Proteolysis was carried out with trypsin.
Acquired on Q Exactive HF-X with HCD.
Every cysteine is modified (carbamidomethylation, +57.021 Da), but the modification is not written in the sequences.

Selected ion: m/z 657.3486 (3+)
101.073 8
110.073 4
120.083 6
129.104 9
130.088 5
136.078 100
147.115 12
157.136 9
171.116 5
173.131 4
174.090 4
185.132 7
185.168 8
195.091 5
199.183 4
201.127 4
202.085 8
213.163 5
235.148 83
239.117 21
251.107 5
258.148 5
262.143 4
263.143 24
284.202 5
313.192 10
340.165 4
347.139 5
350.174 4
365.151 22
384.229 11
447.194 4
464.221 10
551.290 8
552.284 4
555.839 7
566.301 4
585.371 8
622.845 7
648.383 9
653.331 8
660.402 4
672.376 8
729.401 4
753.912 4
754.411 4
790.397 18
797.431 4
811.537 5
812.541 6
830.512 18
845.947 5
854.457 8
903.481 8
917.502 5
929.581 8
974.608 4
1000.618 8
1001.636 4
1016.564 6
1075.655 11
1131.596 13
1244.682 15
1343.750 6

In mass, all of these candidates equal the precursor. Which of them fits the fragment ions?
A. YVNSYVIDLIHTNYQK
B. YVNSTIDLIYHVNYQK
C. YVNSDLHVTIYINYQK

It's A: YVNSYVIDLIHTNYQK. b and y ions matched in the spectrum: 16 for A, 6 for B and 7 for C.

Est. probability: 0.99
Ions assigned:
147.12 → y1
552.28 → y4
653.33 → y5
790.40 → y6
903.48 → y7
1016.56 → y8
1131.60 → y9
566.30 → y9(2+)
1244.68 → y10
622.85 → y10(2+)
1343.75 → y11
672.38 → y11(2+)
753.91 → y12(2+)
797.43 → y13(2+)
854.46 → y14(2+)
263.14 → b2
464.22 → b4
129.10 → y1-H2O
130.09 → y1-NH3
258.15 → y2-NH3
447.19 → b4-NH3
235.15 → a2
174.09 → int. NS-CO
185.17 → int. VI-CO
202.09 → int. NS
213.16 → int. VI
251.11 → int. SY
347.14 → int. NSY-H2O
350.17 → int. SYV
365.15 → int. NSY
101.07 → immonium Q
110.07 → immonium H
136.08 → immonium Y
754.41 → y12(2+) 13C
Likely co-fragmented peptide: THTYLLPLLDK, charge 2, m/z 657.39; its peaks: b2 239.12, y2 262.14, b3 340.17, y5 585.37, b6 729.40, y7 811.54, y8 974.61, y9 1075.66